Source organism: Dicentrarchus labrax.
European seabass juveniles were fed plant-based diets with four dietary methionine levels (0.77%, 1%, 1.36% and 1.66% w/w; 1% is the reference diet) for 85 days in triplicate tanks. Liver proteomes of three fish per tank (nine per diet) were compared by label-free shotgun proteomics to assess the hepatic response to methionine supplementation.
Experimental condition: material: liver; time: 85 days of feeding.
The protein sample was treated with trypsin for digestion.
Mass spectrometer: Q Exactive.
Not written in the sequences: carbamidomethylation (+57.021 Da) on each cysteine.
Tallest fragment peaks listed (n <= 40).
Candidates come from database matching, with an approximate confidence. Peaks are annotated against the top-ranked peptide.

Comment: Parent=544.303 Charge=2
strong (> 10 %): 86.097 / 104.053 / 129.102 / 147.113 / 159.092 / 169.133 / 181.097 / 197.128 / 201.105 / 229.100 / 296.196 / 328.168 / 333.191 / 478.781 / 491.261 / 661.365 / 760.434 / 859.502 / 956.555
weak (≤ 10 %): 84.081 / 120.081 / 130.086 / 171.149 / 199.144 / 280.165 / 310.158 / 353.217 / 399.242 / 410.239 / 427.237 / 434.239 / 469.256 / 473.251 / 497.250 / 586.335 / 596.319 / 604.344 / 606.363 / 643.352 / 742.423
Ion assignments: 147.113 [y1], 333.191 [y2], 434.239 [y3], 491.261 [y4], 604.344 [y5], 661.365 [y6], 760.434 [y7], 859.502 [y8], 956.555 [y9], 478.781 [y9++], 229.100 [b2], 328.168 [b3], 427.237 [b4], 129.102 [y1-H2O], 130.086 [y1-NH3], 473.251 [y4-H2O], 586.335 [y5-H2O], 643.352 [y6-H2O], 742.423 [y7-H2O], 310.158 [b3-H2O], 201.105 [a2], 399.242 [a4], 169.133 [internal PV-CO], 171.149 [internal VV-CO], 197.128 [internal PV], 199.144 [internal VV], 296.196 [internal PVV], 353.217 [internal PVVG], 84.081 [imm. K-NH3], 86.097 [imm. L/I], 104.053 [imm. M], 159.092 [imm. W]
Proposed sequence: MPVVGLGTWK
Certainty: 99%
Modifications: none; Formula: C51H82N12O12S; Monoisotopic mass: 1086.5896 Da; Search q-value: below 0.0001; Protein match: alcohol dehydrogenase (NADP(+)) (akr1a1a, A0A8P4KB92); Protein's organism: Dicentrarchus labrax; Measured neutral mass: 1086.591 Da